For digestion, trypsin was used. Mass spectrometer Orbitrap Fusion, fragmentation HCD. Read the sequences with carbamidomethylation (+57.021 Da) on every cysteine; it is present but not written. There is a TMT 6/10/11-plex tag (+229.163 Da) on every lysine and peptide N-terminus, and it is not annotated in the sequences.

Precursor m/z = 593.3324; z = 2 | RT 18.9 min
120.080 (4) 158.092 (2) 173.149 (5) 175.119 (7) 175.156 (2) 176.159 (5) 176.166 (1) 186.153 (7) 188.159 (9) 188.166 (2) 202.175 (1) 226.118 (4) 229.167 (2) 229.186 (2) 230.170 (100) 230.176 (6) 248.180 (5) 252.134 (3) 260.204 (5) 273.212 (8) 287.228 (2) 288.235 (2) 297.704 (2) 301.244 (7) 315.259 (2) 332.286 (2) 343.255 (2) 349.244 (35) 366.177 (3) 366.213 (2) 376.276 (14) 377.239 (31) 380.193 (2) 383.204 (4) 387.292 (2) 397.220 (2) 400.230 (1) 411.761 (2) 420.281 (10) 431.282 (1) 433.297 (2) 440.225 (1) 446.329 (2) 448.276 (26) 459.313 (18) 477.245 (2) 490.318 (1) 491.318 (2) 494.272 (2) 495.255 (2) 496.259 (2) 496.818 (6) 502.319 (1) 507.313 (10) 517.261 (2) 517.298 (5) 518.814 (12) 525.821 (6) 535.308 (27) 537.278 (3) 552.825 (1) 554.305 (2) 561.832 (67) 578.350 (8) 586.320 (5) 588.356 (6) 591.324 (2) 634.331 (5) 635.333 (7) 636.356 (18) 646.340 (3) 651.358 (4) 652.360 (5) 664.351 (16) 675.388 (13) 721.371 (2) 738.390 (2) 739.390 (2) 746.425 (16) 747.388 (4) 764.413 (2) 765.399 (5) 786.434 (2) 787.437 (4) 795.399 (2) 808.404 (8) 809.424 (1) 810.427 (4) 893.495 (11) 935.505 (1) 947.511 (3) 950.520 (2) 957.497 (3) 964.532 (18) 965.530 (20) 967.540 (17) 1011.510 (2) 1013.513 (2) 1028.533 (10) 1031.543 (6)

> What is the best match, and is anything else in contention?
FASPPGPQR (99%)

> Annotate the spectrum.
[(120.080, "immonium F"), (158.092, "y1-NH3"), (175.119, "y1"), (230.170, "tag ion"), (252.134, "internal PPG"), (349.244, "a1"), (377.239, "b1"), (380.193, "internal PGPQ"), (383.204, "y3-NH3"), (400.230, "y3"), (420.281, "a2"), (440.225, "y4-NH3"), (448.276, "b2"), (477.245, "internal PPGPQ"), (507.313, "a3"), (517.298, "b3-H2O"), (535.308, "b3"), (537.278, "y5-NH3"), (554.305, "y5"), (634.331, "y6-NH3"), (651.358, "y6"), (738.390, "y7"), (786.434, "b6"), (809.424, "y8")]

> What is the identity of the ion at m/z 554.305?
The peak at m/z 554.305 is assigned to y5, which represents the last 5 residues (PGPQR), charge 1+.

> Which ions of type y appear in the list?
y1, y3, y5, y6, y7 and y8.